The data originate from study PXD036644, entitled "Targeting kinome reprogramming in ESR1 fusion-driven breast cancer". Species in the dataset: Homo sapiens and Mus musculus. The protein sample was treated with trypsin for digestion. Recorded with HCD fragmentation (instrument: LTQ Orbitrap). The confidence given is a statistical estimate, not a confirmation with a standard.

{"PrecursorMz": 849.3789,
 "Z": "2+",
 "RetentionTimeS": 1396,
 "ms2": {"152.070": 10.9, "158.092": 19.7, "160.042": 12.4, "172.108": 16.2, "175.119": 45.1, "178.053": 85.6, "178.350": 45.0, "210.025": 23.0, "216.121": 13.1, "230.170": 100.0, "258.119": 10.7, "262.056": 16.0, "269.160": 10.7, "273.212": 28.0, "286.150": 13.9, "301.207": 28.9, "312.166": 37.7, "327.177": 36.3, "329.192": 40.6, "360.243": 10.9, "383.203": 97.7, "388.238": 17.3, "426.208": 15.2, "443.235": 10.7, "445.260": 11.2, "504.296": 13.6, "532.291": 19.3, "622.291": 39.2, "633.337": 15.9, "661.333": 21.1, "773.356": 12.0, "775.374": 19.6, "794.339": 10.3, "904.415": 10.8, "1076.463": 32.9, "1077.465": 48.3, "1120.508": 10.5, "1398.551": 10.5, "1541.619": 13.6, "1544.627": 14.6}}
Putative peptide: none found
Observed mass: 1696.743 Da